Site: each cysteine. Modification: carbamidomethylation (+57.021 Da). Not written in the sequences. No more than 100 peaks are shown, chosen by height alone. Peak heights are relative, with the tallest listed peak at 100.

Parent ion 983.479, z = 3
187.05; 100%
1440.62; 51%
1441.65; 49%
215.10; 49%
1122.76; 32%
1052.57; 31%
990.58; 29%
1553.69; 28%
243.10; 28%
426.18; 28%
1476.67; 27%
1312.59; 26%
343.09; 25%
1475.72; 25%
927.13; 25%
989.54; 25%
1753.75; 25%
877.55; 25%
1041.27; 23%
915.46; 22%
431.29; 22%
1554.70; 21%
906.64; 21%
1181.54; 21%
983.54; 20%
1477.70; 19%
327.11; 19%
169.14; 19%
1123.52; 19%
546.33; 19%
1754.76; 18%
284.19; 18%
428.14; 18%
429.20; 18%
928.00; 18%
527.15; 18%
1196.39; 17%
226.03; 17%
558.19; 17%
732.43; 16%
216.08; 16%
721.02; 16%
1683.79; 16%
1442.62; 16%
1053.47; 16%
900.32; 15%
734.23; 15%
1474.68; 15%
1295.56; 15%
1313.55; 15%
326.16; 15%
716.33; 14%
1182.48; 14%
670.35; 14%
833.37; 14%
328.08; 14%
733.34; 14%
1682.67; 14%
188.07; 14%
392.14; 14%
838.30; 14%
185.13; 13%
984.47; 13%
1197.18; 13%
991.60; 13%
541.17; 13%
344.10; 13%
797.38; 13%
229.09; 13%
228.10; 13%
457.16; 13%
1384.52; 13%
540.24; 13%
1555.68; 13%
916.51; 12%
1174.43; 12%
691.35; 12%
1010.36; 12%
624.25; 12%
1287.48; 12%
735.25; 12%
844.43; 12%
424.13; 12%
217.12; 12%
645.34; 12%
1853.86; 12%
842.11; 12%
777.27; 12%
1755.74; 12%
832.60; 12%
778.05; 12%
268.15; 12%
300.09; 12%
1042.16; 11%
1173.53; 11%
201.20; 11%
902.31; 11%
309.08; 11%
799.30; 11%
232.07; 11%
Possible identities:
* DVQNTFYDIVAELGAMEHAQAVDYIK[+8.0142] [firm]
Elemental formula: C125[13C]6H198N30[15N]2O43S
Theoretical neutral mass: 2947.4153 Da
Share of listed intensity explained: 45%
Bond coverage: 21 of 25
Protein: NADPH--cytochrome P450 reductase (POR, P16435)
Position in protein: 638-663
Measured neutral mass: 2947.415 Da
Stretches of unproven order: D1-V2, D8-I9, G14-A15, I25-K26
Ions assigned:
187.05,a2
1440.62,y13
1441.65,y13+i
215.10,b2
1122.76,y20^2
1052.57,y9
1553.69,y14
1312.59,y11
343.09,b3
927.13,y17^2
1753.75,y16
877.55,y16^2
1041.27,y19^2
915.46,y8
431.29,y3
1554.70,y14+i
1181.54,y10
546.33,y4
1754.76,y16+i
558.19,b5
721.02,y13^2
1053.47,y9+i
1295.56,y11-17
1313.55,y11+i
716.33,y6
1182.48,y10+i
541.17,b5-17
457.16,b4
540.24,b5-18
916.51,y8+i
844.43,y7
645.34,y5
842.11,y15^2
777.27,y14^2
268.15,y2

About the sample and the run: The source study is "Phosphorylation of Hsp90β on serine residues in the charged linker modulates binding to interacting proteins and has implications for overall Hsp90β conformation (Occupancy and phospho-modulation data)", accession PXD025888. The sample was obtained from Homo sapiens. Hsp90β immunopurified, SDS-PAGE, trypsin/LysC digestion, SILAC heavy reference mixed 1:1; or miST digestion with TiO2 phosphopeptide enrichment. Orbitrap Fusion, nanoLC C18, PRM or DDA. Measured on Orbitrap Fusion. Low-resolution MS/MS; allow 0.5 m/z on fragment masses.